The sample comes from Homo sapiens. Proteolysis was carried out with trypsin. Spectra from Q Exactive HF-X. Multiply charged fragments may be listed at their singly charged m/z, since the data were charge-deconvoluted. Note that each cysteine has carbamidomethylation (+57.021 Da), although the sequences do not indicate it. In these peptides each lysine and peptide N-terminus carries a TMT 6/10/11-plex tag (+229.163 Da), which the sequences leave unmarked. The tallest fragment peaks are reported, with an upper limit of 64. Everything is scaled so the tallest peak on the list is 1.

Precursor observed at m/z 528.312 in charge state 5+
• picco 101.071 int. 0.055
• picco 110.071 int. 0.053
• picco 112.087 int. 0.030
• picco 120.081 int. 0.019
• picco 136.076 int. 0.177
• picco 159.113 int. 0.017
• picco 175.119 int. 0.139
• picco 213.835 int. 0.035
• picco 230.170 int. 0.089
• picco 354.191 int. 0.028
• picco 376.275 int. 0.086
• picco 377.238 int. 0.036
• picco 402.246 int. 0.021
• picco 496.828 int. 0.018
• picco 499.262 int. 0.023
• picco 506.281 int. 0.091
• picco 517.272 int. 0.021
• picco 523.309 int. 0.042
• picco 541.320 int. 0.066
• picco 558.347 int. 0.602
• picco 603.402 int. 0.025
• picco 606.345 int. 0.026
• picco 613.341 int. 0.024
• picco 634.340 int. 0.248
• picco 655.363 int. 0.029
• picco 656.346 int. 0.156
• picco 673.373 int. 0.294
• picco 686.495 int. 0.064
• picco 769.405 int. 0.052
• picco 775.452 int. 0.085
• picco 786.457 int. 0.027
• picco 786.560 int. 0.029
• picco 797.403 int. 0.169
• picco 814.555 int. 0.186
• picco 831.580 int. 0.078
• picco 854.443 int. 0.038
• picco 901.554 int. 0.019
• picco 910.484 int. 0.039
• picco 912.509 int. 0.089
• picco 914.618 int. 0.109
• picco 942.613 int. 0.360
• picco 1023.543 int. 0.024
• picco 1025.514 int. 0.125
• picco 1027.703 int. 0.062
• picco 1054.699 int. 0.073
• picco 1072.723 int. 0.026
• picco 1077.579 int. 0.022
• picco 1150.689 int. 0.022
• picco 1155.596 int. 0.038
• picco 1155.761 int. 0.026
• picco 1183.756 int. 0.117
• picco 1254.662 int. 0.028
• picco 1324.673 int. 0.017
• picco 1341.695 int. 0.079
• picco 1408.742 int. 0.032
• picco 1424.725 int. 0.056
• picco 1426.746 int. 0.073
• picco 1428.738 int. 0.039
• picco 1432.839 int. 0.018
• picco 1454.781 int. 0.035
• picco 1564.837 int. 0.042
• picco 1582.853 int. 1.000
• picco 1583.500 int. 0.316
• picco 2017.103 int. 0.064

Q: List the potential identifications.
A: KVQQLQISVDQHGDNLK (prob. 0.99)

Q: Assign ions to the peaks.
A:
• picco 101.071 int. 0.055 imm. Q
• picco 110.071 int. 0.053 imm. H
• picco 112.087 int. 0.030 none
• picco 120.081 int. 0.019 none
• picco 136.076 int. 0.177 none
• picco 159.113 int. 0.017 none
• picco 175.119 int. 0.139 none
• picco 213.835 int. 0.035 none
• picco 230.170 int. 0.089 whole tag
• picco 354.191 int. 0.028 none
• picco 376.275 int. 0.086 y1
• picco 377.238 int. 0.036 none
• picco 402.246 int. 0.021 none
• picco 496.828 int. 0.018 none
• picco 499.262 int. 0.023 none
• picco 506.281 int. 0.091 none
• picco 517.272 int. 0.021 none
• picco 523.309 int. 0.042 none
• picco 541.320 int. 0.066 none
• picco 558.347 int. 0.602 none
• picco 603.402 int. 0.025 y3
• picco 606.345 int. 0.026 none
• picco 613.341 int. 0.024 none
• picco 634.340 int. 0.248 none
• picco 655.363 int. 0.029 none
• picco 656.346 int. 0.156 none
• picco 673.373 int. 0.294 none
• picco 686.495 int. 0.064 b2
• picco 769.405 int. 0.052 none
• picco 775.452 int. 0.085 y5
• picco 786.457 int. 0.027 none
• picco 786.560 int. 0.029 a3
• picco 797.403 int. 0.169 none
• picco 814.555 int. 0.186 b3
• picco 831.580 int. 0.078 none
• picco 854.443 int. 0.038 none
• picco 901.554 int. 0.019 none
• picco 910.484 int. 0.039 none
• picco 912.509 int. 0.089 y6
• picco 914.618 int. 0.109 a4
• picco 942.613 int. 0.360 b4
• picco 1023.543 int. 0.024 y7-NH3
• picco 1025.514 int. 0.125 none
• picco 1027.703 int. 0.062 none
• picco 1054.699 int. 0.073 none
• picco 1072.723 int. 0.026 none
• picco 1077.579 int. 0.022 none
• picco 1150.689 int. 0.022 none
• picco 1155.596 int. 0.038 y8
• picco 1155.761 int. 0.026 a6
• picco 1183.756 int. 0.117 b6
• picco 1254.662 int. 0.028 y9
• picco 1324.673 int. 0.017 y10-NH3
• picco 1341.695 int. 0.079 y10
• picco 1408.742 int. 0.032 none
• picco 1424.725 int. 0.056 none
• picco 1426.746 int. 0.073 none
• picco 1428.738 int. 0.039 none
• picco 1432.839 int. 0.018 none
• picco 1454.781 int. 0.035 y11
• picco 1564.837 int. 0.042 y12-H2O
• picco 1582.853 int. 1.000 none
• picco 1583.500 int. 0.316 none
• picco 2017.103 int. 0.064 none

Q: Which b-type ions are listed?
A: b2, b3, b4 and b6.

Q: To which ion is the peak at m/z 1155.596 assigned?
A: m/z 1155.596 is y8: the last 8 residues (DQHGDNLK), charge 1+.